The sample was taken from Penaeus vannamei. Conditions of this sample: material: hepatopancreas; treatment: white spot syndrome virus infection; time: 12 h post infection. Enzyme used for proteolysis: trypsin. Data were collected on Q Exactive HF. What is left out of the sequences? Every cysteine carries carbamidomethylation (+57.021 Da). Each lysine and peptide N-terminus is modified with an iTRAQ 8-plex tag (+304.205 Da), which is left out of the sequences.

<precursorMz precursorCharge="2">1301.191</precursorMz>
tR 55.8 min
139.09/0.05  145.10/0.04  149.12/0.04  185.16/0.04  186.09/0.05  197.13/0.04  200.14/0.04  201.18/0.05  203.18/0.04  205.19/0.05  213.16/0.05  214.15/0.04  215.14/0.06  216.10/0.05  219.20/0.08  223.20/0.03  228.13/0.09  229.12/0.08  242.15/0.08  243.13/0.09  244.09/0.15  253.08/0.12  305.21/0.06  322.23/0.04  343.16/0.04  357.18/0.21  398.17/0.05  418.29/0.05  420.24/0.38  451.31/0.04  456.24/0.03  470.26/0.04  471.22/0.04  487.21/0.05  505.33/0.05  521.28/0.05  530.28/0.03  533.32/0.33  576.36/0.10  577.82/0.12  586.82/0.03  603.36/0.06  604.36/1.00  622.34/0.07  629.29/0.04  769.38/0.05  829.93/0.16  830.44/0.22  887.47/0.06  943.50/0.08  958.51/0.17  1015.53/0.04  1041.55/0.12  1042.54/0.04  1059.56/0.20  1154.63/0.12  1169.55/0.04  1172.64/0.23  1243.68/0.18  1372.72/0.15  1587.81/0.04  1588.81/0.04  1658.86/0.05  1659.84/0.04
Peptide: DLAPEGATIAETNANLDQLVEL (firm)
Mods: only the fixed ones | Calculated monoisotopic mass: 2600.3488 Da | Taxon: Penaeus vannamei | Precursor neutral mass: 2600.367 Da
Peak labels: {"185.16": "internal LV-CO", "186.09": "internal NA", "197.13": "internal TI-H2O", "200.14": "internal NL-CO", "213.16": "internal LV", "214.15": "internal QL-CO", "215.14": "internal TI", "216.10": "internal TN", "228.13": "internal NL", "229.12": "internal LD", "242.15": "internal QL", "243.13": "y(2)-H2O", "244.09": "internal DQ", "343.16": "internal NLD", "357.18": "internal LDQ", "420.24": "b(1)", "456.24": "internal DQLV", "470.26": "internal LDQL", "471.22": "internal NLDQ", "505.33": "a(2)", "533.32": "b(2)", "576.36": "a(3)", "604.36": "b(3)", "830.44": "b(5)", "887.47": "b(6)", "943.50": "y(8)", "958.51": "b(7)", "1041.55": "b(8)-H2O", "1059.56": "b(8)", "1154.63": "b(9)-H2O", "1172.64": "b(9)", "1243.68": "b(10)", "1372.72": "b(11)", "1587.81": "b(13)", "1588.81": "b(13) M+1", "1658.86": "b(14)"}